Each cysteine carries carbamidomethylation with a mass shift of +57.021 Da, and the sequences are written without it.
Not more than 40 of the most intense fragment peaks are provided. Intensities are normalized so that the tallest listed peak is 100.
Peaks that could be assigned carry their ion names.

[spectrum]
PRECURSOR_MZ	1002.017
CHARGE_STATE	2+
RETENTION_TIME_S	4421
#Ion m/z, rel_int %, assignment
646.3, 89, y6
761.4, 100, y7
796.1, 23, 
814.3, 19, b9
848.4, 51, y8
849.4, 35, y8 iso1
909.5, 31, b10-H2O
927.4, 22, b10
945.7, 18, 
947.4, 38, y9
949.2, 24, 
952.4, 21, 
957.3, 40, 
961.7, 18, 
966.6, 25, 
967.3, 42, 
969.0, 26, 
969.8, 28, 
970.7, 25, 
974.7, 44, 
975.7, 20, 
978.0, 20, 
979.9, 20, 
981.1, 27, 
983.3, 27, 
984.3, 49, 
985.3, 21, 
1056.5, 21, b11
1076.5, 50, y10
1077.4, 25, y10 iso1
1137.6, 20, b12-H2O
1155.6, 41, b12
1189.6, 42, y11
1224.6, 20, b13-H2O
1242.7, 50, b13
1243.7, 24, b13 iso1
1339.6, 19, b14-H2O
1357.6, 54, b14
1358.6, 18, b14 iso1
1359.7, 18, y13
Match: SADVLSAGLLEVSDPSLSSR
Est. probability: 0.90
PTMs: none
Explained intensity: 60%
Bonds covered: 7 of 19
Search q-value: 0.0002
Measured neutral mass: 2002.019 Da
Residues the ladder does not order: S1-A7, G8-L9, P15-R20

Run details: Protein cleavage by trypsin. For these spectra the fragmentation method was CID. Expect fragment mass errors of up to 0.5 m/z.